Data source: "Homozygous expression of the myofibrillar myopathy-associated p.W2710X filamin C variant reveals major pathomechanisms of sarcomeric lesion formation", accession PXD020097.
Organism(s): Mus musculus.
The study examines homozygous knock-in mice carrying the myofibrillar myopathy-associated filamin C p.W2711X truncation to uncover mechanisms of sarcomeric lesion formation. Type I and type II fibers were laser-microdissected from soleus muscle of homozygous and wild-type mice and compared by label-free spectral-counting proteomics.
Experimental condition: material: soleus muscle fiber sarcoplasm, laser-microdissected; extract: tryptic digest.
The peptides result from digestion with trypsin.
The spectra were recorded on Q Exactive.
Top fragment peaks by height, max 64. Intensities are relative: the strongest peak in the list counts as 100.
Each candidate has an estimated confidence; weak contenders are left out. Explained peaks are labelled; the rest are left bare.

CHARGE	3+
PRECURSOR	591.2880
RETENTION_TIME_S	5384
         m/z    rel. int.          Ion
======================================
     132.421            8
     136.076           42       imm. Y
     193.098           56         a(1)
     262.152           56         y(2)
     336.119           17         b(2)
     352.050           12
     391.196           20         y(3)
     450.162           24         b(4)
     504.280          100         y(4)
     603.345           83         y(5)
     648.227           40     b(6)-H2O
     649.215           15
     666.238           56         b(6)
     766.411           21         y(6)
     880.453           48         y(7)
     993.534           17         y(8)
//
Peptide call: [+57.0215]-YDGGSEIINYVLESR (likely)
Neutral mass: 1770.842 Da